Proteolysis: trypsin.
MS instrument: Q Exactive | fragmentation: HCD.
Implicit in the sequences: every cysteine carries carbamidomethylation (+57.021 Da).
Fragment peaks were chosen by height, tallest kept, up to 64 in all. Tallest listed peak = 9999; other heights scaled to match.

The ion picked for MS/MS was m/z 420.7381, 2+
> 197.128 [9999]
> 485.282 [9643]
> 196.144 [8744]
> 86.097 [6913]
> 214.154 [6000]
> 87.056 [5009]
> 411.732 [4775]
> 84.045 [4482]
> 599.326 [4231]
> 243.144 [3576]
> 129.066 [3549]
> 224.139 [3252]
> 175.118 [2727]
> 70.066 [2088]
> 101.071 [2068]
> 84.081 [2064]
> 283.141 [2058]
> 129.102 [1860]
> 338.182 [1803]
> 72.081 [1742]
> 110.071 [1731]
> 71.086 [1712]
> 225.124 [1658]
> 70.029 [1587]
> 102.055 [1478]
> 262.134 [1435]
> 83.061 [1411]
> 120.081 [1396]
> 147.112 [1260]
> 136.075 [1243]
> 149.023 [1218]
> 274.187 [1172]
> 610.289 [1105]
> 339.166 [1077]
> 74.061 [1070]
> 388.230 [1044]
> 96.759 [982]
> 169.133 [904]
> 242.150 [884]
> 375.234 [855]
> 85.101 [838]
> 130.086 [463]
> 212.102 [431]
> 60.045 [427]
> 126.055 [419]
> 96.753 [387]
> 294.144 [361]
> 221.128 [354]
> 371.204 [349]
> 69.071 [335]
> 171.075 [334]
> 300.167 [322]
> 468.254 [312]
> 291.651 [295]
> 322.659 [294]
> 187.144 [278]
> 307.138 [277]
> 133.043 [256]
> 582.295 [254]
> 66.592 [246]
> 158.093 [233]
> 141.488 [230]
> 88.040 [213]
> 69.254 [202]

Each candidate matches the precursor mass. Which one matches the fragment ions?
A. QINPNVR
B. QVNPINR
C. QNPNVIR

Option: A; peptide: QINPNVR.

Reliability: 99%
Explained peaks: y1 +R = 175.12; y2 +V = 274.19; y3 +N = 388.23; y4 +P = 485.28; y4++ = 243.14; y5 +N = 599.33; y5++ = 300.17; b2 +QI = 242.15; y1-NH3 = 158.09; y3-NH3 = 371.20; y4-NH3 = 468.25; y5-NH3 = 582.30; y5-NH3++ = 291.65; b2-H2O = 224.14; b2-NH3 = 225.12; b3-H2O = 338.18; b3-NH3 = 339.17; a1 = 101.07; a2 = 214.15; precursor-H2O++ = 411.73; int(NP) = 212.10; immonium P = 70.07; immonium V = 72.08; immonium Q-NH3 = 84.05; immonium L/I = 86.10; immonium N = 87.06